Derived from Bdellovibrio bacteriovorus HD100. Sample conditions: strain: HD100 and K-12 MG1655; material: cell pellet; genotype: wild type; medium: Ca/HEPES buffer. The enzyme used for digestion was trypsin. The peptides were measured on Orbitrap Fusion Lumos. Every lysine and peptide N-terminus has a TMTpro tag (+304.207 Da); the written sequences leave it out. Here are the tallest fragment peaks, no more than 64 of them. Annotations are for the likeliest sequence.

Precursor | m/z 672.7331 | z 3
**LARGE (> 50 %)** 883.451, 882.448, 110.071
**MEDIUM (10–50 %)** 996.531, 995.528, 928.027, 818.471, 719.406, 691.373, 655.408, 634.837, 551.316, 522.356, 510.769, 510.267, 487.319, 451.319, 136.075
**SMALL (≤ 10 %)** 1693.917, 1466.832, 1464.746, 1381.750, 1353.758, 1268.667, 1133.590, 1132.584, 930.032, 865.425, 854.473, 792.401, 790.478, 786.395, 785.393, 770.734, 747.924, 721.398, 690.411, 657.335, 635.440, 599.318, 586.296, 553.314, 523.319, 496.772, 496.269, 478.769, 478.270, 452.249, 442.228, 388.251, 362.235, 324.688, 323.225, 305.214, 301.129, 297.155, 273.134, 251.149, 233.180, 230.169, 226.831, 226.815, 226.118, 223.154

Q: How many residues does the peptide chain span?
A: The peptide has 13 residues.

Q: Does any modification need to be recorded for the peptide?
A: None.

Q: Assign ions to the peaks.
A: y1 +K at 451.319, y2 +A at 522.356, y3 +I at 635.440, b1 +G at 362.235, b8++ at 599.318, b9 +A at 1268.667, b9++ at 634.837, b10 +L at 1381.750, b10++ at 691.373, b11++ +I at 747.924, a10 at 1353.758, Imm-Y at 136.075, whole tag at 305.214

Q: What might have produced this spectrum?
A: GRPYFNSAALIAK
Est. probability: 0.99
Probably mixed in: M[Oxidation]VPAYHLPQAYTFR, charge 3, m/z 672.02; its peaks: b2 at 551.316, y4 at 586.296, y5 at 657.335, b4 at 719.406, y6 at 785.393, y7 at 882.448, y8 at 995.528, y9 at 1132.584